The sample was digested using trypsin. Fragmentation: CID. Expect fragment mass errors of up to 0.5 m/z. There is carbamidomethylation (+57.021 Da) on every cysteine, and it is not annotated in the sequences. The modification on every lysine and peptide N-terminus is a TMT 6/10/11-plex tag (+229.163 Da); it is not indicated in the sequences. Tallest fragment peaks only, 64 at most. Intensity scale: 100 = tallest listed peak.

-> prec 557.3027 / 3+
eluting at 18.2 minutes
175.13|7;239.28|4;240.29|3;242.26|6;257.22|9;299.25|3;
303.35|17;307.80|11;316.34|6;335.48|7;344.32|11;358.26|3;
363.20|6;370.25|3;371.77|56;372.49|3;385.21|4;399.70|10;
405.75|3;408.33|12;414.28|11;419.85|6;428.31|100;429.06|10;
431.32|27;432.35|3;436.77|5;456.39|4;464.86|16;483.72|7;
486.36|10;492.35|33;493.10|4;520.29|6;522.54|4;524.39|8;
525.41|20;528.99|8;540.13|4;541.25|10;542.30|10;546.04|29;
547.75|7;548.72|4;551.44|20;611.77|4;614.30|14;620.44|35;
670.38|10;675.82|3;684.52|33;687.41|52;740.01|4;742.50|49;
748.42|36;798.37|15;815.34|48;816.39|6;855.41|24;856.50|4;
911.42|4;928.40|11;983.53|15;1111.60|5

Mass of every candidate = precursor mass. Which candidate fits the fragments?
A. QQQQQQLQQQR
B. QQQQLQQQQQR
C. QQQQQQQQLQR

Select B (QQQQLQQQQQR).

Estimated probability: 99%
Explained peaks: y1 = 175.13 | y2 = 303.35 | b3^2+ = 307.80 | y5^2+ = 344.32 | b1 = 358.26 | b4^2+ = 371.77 | y6^2+ = 408.33 | y3-NH3 = 414.28 | b5^2+ = 428.31 | y3 = 431.32 | y3 M+1 = 432.35 | y7^2+ = 464.86 | b2 = 486.36 | b6^2+ = 492.35 | y8^2+ = 528.99 | y4-H2O = 541.25 | y4-NH3 = 542.30 | precursor-H2O^3+ = 551.44 | b3 = 614.30 | b8^2+ = 620.44 | y5-NH3 = 670.38 | b9^2+ = 684.52 | y5 = 687.41 | b4 = 742.50 | b10^2+ = 748.42 | y6-NH3 = 798.37 | y6 = 815.34 | y6 M+1 = 816.39 | b5 = 855.41 | b5 M+1 = 856.50 | y7-NH3 = 911.42 | y7 = 928.40 | b6 = 983.53 | b7 = 1111.60